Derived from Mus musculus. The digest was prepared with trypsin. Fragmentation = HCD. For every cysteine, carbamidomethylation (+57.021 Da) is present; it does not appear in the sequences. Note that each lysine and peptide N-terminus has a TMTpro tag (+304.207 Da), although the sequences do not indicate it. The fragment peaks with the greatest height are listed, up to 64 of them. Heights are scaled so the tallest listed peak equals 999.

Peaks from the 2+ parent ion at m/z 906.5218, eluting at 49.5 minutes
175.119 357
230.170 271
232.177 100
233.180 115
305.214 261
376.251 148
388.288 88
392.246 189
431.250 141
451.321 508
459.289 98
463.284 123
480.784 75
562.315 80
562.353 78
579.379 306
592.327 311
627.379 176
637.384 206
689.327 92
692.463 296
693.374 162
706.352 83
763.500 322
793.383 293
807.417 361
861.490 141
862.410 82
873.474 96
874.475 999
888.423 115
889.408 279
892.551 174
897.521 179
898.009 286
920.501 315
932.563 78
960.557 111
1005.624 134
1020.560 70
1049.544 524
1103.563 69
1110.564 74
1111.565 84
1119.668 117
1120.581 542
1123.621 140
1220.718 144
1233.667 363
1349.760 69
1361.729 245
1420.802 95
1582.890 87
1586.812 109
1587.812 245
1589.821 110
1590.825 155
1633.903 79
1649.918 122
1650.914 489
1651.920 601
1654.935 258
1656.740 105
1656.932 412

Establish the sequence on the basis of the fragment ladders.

The neutral mass calculated from the precursor m/z 906.5218 and charge 2+ is 1811.029 Da.

From a start of water plus a proton (19.018), the y ions read from the C-terminal end:
y1 451.321: +432.303 = K(+304.21)
y2 579.379: +128.058 = Q
y3 692.463: +113.084 = L/I
y4 763.500: +71.037 = A
y5 892.551: +129.051 = E
y6 1005.624: +113.073 = L/I
y7 1119.668: +114.044 = N
y8 1220.718: +101.050 = T
y9 1349.760: +129.042 = E
y10 1420.802: +71.042 = A
From the end of the y ladder to the whole peptide (MH+): 391.23 = S with the terminal +304.21

The b ions, taken from the N-terminus, build up from a proton (1.007):
b1 392.246: +391.239 = S with the terminal +304.21
b2 463.284: +71.038 = A
b3 592.327: +129.043 = E
b4 693.374: +101.047 = T
b5 807.417: +114.043 = N
b6 920.501: +113.084 = L/I
b7 1049.544: +129.043 = E
b8 1120.581: +71.037 = A
b9 1233.667: +113.086 = L/I
b10 1361.729: +128.062 = Q
Delta mass, final b ion to full peptide (MH+ minus water): 432.30 = K(+304.21)

The peptide SAETNLEALQK is the match, with a theoretical mass of 1811.029 Da. The ladders do not distinguish L from I.

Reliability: near certain
Fragment ions: 305.214 [cleaved tag]; 392.246 [b_1+]; 451.321 [y_1+]; 463.284 [b_2+]; 562.353 [y_2-NH3+]; 579.379 [y_2+]; 592.327 [b_3+]; 692.463 [y_3+]; 693.374 [b_4+]; 763.500 [y_4+]; 807.417 [b_5+]; 892.551 [y_5+]; 897.521 [precursor-H2O++]; 898.009 [precursor-NH3++]; 920.501 [b_6+]; 1005.624 [y_6+]; 1049.544 [b_7+]; 1103.563 [b_8-NH3+]; 1119.668 [y_7+]; 1120.581 [b_8+]; 1220.718 [y_8+]; 1233.667 [b_9+]; 1349.760 [y_9+]; 1361.729 [b_10+]; 1420.802 [y_10+]